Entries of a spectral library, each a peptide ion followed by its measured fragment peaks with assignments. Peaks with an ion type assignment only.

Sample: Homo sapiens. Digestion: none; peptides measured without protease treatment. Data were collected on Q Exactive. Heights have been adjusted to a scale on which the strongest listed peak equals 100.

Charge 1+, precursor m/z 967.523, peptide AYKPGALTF
70.066 [51] "P immonium";
74.061 [4] "T immonium";
84.081 [81] "K-NH3 immonium";
86.096 [47] "L/I immonium";
101.107 [3] "K immonium";
120.081 [12] "F immonium";
136.075 [21] "Y immonium";
166.085 [4] "y1";
207.112 [11] "a2";
226.118 [100] "int. PGA";
242.149 [3] "int. GAL";
267.132 [11] "y2";
283.175 [2] "int. KPG";
286.175 [3] "int. ALT";
339.201 [65] "int. PGAL";
343.198 [4] "int. GALT";
354.212 [9] "int. KPGA";
362.206 [4] "y3-H2O";
440.249 [23] "int. PGALT";
460.257 [5] "b4";
570.302 [5] "b6-H2O";
587.316 [17] "y6-H2O";
605.326 [59] "y6";
683.388 [3] "b7-H2O";
701.392 [5] "b7";
733.425 [11] "y7"
Probability: 99%

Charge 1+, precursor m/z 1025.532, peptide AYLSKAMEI
84.044 [20] "E-H2O immonium";
84.081 [100] "K-NH3 immonium";
86.096 [75] "L/I immonium";
104.052 [4] "M immonium";
136.075 [45] "Y immonium";
207.111 [62] "a2";
235.106 [97] "b2";
243.131 [8] "y2-H2O";
269.159 [14] "int. SKA-H2O";
287.169 [7] "int. SKA";
311.205 [8] "int. LSK-H2O";
329.215 [12] "int. LSK";
331.179 [4] "int. KAM";
332.126 [8] "int. AME";
348.190 [35] "b3";
392.180 [6] "y3";
400.251 [7] "int. LSKA";
417.214 [9] "b4-H2O";
435.221 [22] "b4";
460.221 [5] "int. KAME";
545.305 [9] "b5-H2O";
563.316 [7] "b5";
591.315 [13] "y5";
606.358 [6] "a6";
616.343 [31] "b6-H2O";
634.353 [43] "b6";
678.342 [9] "y6";
765.391 [7] "b7"
Probability: 99%

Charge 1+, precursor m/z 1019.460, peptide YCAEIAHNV
86.097 [6] "L/I immonium";
110.071 [100] "H immonium";
136.076 [12] "Y immonium";
175.054 [4] "int. CA";
181.108 [13] "int. AH-CO";
201.086 [18] "int. AE";
209.103 [58] "int. AH";
224.114 [4] "int. HN-CO";
232.129 [16] "y2";
239.084 [4] "a2";
252.108 [42] "int. HN";
267.079 [17] "b2";
304.095 [15] "int. CAE";
314.171 [9] "int. AEI";
322.187 [9] "int. IAH";
323.146 [13] "int. AHN";
338.116 [26] "b3";
369.187 [71] "y3";
417.178 [9] "int. CAEI";
436.228 [4] "int. IAHN";
439.165 [13] "a4";
440.224 [22] "y4";
449.148 [4] "b4-H2O";
467.159 [44] "b4";
552.248 [8] "a5";
553.307 [4] "y5";
580.243 [10] "b5";
623.285 [4] "a6";
651.278 [7] "b6";
760.344 [16] "a7";
788.337 [13] "b7";
902.384 [6] "b8"
Probability: 99%

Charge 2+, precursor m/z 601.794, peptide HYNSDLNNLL
86.096 [100] "L/I immonium";
87.056 [27] "N immonium";
88.040 [4] "D immonium";
110.071 [37] "H immonium";
132.102 [4] "y1";
136.075 [17] "Y immonium";
200.139 [5] "int. LN-CO";
228.134 [4] "int. LN";
229.092 [5] "int. NN";
245.185 [4] "y2";
273.134 [6] "a2";
301.128 [14] "b2";
397.160 [5] "b3-H2O";
415.169 [3] "b3";
484.190 [2] "b4-H2O";
502.202 [3] "b4";
599.216 [4] "b5-H2O";
617.230 [26] "b5";
702.321 [4] "a6";
730.310 [12] "b6";
827.338 [2] "b7-NH3";
844.356 [17] "b7";
941.370 [10] "b8-NH3";
958.392 [21] "b8"
Probability: 99%